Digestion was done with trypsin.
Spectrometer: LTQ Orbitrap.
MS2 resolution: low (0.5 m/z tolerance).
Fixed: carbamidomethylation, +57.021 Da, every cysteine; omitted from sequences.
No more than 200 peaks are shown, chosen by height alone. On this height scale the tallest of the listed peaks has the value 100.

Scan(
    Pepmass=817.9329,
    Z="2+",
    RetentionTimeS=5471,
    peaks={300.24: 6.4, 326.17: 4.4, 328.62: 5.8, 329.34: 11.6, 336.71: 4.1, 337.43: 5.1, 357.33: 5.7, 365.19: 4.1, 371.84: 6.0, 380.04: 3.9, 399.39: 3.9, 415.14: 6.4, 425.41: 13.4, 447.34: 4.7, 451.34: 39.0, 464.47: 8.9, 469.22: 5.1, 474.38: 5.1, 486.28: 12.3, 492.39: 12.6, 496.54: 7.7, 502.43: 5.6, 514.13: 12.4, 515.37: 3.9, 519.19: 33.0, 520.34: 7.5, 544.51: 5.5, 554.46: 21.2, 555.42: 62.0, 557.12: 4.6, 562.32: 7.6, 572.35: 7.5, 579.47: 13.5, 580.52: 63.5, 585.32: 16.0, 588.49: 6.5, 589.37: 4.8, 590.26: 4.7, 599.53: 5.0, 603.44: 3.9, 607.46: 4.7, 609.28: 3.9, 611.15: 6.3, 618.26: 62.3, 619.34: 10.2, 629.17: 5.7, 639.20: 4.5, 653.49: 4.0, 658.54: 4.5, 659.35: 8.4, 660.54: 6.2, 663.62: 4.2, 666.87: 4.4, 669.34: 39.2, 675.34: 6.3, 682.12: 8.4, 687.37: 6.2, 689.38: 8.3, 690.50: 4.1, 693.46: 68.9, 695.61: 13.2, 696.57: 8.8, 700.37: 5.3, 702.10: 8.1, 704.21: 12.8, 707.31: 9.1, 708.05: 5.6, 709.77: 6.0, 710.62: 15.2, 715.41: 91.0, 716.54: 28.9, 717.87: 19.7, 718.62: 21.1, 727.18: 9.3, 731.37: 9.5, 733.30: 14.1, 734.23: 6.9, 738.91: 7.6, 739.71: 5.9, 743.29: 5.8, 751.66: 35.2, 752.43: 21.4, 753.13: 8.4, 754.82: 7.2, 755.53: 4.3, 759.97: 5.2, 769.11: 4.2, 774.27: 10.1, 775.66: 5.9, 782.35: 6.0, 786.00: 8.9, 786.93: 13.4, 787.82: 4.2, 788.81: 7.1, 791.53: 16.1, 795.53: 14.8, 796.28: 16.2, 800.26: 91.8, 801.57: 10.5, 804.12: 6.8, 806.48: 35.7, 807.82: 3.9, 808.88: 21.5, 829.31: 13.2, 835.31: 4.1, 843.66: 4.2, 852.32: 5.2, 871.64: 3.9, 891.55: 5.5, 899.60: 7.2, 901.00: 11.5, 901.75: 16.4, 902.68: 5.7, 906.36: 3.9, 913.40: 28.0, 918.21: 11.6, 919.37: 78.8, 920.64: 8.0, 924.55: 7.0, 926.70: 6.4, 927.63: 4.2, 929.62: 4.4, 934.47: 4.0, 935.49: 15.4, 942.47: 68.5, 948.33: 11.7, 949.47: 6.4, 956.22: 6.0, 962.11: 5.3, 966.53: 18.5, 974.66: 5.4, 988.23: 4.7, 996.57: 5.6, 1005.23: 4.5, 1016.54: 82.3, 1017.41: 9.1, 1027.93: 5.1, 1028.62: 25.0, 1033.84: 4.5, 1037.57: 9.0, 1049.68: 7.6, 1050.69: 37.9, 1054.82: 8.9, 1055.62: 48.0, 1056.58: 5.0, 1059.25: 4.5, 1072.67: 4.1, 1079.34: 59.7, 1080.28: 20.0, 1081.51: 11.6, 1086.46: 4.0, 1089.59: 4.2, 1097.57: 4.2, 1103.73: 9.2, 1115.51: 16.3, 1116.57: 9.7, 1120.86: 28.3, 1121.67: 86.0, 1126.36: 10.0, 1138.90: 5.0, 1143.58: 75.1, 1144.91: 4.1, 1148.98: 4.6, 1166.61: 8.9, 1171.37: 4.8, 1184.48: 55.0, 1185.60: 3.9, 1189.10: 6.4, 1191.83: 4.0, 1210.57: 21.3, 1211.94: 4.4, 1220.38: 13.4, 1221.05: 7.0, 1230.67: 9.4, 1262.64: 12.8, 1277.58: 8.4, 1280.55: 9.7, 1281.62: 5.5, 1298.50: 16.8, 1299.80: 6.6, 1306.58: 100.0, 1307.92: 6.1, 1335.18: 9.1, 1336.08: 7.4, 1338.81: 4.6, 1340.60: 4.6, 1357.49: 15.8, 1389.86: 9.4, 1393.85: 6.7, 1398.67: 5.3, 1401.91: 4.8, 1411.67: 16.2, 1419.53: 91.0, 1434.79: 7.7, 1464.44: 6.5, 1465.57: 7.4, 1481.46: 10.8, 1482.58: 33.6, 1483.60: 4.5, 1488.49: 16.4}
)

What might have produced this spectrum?
AEVDVADELLENLAK(+6) (secure, 99%)

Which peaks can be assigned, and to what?
b3+ (300.24); y3+ (337.43); b4+ (415.14); y4+ (451.34); a5+ (486.28); b5+ (514.13); y5+ (580.52); b6+ (585.32); y6+ (693.46); b7+ (700.37); y7+ (806.48); parent-H2O++ (808.88); b8+ (829.31); b9-H2O+ (924.55); y8+ (935.49); b9+ (942.47); b10-H2O+ (1037.57); y9+ (1050.69); b10+ (1055.62); b10+ iso1 (1056.58); y10+ (1121.67); b11-H2O+ (1166.61); b11+ (1184.48); b11+ iso1 (1185.60); b12-H2O+ (1280.55); b12+ (1298.50); b13+ (1411.67); y13+ (1434.79); b14+ (1482.58); b14+ iso1 (1483.60)